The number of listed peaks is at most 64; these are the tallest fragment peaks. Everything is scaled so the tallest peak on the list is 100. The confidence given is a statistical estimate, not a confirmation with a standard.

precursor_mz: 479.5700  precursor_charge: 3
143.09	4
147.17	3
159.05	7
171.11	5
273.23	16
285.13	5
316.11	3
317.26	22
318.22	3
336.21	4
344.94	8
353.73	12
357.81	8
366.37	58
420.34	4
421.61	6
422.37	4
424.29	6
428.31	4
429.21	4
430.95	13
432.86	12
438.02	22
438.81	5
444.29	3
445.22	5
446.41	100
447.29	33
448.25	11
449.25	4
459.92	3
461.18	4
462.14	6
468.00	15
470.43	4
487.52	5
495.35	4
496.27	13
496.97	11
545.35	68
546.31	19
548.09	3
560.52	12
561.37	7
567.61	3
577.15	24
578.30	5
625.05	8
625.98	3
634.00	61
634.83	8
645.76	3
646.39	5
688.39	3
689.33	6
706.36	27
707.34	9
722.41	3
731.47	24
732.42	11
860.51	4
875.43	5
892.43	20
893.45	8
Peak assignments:
ion	m/z
y1 +K	147.17
y3 +GL	317.26
y4 +E	446.41
y5 +V	545.35
y5^2	273.23
y6 +W	731.47
y6^2	366.37
y7 +E	860.51
y7^2	430.95
y8^2 +E	495.35
y10^2 +NY	634.00
b2 +GL	171.11
b3 +N	285.13
b6 +YEE	706.36
b6^2	353.73
b7 +W	892.43
b8^2 +V	496.27
y4-H2O	428.31
y10-H2O^2	625.05
b6-NH3	689.33
b6-H2O^2	344.94
b7-NH3	875.43
y4 13C	447.29
y5 13C	546.31
b6 13C	707.34
y6 13C	732.42
b7 13C	893.45
Proposed sequence: GLNYEEWVEGLK
P(correct): 99%
Also possible: -
Modifications: none
Elemental formula: C66H97N15O21
Calculated monoisotopic mass: 1435.6983 Da
Precursor mass error: -7.1 ppm
Cleavages seen: 9 of 11
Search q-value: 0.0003
Measured neutral mass: 1435.688 Da
Stretches of unproven order: G1-L2, G10-L11

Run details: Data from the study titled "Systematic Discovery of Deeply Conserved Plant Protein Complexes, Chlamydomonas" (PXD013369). The sample originates from Chlamydomonas reinhardtii. Conditions of this sample: run type: fraction series; strain: UTEX 2337 (cell wall-less); material: whole cells; extract: nuclear extract (CelLytic PN kit); method: size exclusion fractionation (BioSep-SEC-s4000), Orbitrap Fusion; fraction: 34. Protease: trypsin. The fragment scans are low resolution (about ±0.5 m/z).